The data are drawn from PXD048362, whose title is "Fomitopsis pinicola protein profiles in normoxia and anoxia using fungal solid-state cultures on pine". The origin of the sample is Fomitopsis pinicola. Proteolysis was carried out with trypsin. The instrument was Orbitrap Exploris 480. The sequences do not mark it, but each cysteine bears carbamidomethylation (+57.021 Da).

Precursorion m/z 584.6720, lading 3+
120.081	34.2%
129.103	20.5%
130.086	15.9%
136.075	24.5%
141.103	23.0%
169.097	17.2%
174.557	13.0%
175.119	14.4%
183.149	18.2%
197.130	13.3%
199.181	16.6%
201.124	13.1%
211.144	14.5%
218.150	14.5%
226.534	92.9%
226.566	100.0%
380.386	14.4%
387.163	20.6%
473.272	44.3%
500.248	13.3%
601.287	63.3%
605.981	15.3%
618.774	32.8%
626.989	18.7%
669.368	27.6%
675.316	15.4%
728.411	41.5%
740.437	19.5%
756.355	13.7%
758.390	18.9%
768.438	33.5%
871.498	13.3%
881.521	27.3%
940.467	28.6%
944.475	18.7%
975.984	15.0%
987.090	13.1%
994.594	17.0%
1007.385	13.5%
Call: IRGDINVLLLGDPGTAK
Confidence in the match: 45%
Not ruled out: LRGDINVLLLGDPGTAK (45%)
Assignments (top candidate): 218.150 y2, 473.272 y5, 871.498 y9, 669.368 b6, 768.438 b7, 881.521 b8, 994.594 b9, 129.103 y1-H2O, 130.086 y1-NH3, 201.124 y2-NH3, 740.437 a7